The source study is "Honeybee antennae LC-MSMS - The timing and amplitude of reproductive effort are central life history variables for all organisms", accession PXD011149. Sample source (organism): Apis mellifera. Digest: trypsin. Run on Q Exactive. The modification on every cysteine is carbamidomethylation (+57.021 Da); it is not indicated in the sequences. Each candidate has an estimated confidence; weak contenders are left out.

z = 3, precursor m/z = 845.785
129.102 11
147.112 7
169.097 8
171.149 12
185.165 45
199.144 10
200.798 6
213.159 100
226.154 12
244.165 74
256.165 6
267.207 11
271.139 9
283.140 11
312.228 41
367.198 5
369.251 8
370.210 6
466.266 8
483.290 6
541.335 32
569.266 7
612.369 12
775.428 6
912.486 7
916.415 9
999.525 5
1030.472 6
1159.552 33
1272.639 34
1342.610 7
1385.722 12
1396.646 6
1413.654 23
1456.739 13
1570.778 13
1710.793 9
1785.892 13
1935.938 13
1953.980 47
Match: VLVVGNPANTNALICSHYAPSIPK [99%]
PTMs: only the fixed ones; Calculated mass: 2534.3315 Da; Explained intensity: 81%; Cleavages seen: 14 of 23; Residues the ladder does not order: V1-L2, V4-N6, P7-A8, N9-A12, P20-I22
Annotation:
129.102 11 y1-H2O
147.112 7 y1
169.097 8 int(PA)
171.149 12 int(VV-CO)
185.165 45 a2
199.144 10 int(VV)
200.798 6 none
213.159 100 b2
226.154 12 y2-H2O
244.165 74 y2
256.165 6 int(VVG)
267.207 11 none
271.139 9 int(VGN)
283.140 11 int(NPA)
312.228 41 b3
367.198 5 none
369.251 8 int(LVVG)
370.210 6 int(VVGN)
466.266 8 none
483.290 6 none
541.335 32 y5
569.266 7 int(PANTNA)
612.369 12 y6
775.428 6 y7
912.486 7 y8
916.415 9 none
999.525 5 y9
1030.472 6 none
1159.552 33 y10
1272.639 34 y11
1342.610 7 none
1385.722 12 y12
1396.646 6 none
1413.654 23 none
1456.739 13 none
1570.778 13 none
1710.793 9 none
1785.892 13 y16
1935.938 13 none
1953.980 47 y18